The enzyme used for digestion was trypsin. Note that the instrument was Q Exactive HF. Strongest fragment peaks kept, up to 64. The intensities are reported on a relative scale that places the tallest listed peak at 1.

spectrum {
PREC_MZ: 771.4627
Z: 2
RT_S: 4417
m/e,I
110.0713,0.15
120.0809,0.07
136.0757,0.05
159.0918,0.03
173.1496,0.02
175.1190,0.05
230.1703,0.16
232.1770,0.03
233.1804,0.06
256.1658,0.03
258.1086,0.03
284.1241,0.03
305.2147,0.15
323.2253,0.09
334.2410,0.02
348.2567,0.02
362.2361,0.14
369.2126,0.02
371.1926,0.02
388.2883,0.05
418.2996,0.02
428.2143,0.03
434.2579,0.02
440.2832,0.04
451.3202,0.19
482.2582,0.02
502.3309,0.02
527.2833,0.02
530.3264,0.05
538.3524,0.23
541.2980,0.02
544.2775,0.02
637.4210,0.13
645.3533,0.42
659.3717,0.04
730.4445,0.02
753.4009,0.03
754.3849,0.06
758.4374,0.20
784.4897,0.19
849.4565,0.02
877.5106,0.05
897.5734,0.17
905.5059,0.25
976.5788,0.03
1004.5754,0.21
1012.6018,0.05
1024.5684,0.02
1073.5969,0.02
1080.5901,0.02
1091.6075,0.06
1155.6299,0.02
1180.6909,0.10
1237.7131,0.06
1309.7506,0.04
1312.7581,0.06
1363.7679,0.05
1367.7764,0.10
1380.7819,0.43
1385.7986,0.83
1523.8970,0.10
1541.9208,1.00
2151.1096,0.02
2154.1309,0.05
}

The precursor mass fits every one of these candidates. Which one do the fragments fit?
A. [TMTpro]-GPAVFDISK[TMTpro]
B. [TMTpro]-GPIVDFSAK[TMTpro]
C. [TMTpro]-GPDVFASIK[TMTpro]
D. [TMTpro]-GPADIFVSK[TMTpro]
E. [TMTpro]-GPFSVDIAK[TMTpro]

Final answer: D, [TMTpro]-GPADIFVSK[TMTpro].

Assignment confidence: 0.99
Peak assignments: 451.3202 [y1] | 538.3524 [y2] | 637.4210 [y3] | 784.4897 [y4] | 897.5734 [y5] | 1012.6018 [y6] | 1180.6909 [y8] | 362.2361 [b1] | 530.3264 [b3] | 645.3533 [b4] | 758.4374 [b5] | 905.5059 [b6] | 1004.5754 [b7] | 1091.6075 [b8] | 440.2832 [y5-H2O++] | 1073.5969 [b8-H2O] | 334.2410 [a1] | 502.3309 [a3] | 730.4445 [a5] | 877.5106 [a6] | 976.5788 [a7] | 1541.9208 [precursor] | 284.1241 [internal PAD] | 544.2775 [internal PADIF] | 120.0809 [F immonium] | 305.2147 [intact tag]